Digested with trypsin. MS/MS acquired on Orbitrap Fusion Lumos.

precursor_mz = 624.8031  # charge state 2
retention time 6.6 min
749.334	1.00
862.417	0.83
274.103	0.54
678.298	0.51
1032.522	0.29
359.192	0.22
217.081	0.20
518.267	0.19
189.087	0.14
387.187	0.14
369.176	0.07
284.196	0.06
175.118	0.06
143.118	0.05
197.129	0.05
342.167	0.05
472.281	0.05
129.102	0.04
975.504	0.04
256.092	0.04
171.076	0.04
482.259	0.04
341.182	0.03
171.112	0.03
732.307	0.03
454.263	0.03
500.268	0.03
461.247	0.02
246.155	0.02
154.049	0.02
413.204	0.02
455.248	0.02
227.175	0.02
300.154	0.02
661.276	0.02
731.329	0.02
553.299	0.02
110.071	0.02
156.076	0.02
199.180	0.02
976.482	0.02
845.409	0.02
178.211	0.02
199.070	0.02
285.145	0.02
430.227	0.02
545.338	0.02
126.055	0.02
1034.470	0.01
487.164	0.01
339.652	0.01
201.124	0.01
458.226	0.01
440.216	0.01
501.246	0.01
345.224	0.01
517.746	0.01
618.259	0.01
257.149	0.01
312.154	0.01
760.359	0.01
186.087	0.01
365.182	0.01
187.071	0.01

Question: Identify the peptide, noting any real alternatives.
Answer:
- SEGLLAC[Carbamidomethyl]GTNAR - 99%

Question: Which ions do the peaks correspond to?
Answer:
mz,ion
749.334,y7
862.417,y8
274.103,b3
678.298,y6
1032.522,y10
359.192,a4
217.081,b2
518.267,y5
189.087,a2
387.187,b4
369.176,b4-H2O
284.196,internal-GLL
175.118,y1
143.118,internal-GL-CO
975.504,y9
256.092,b3-H2O
482.259,b5-H2O
171.112,internal-GL
732.307,y7-NH3
500.268,b5
461.247,y4
246.155,y2
227.175,internal-LL
300.154,internal-EGL
661.276,y6-NH3
553.299,b6-H2O
199.180,internal-LL-CO
199.070,b2-H2O
339.652,y6^2+
186.087,internal-NA
187.071,internal-EG

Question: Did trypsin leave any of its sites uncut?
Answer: The peptide contains none.

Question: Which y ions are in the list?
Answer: y1, y2, y4, y5, y6, y7, y8, y9 and y10.

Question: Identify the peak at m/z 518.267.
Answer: That peak, m/z 518.267, is y5: the last 5 residues (GTNAR), charge 1+.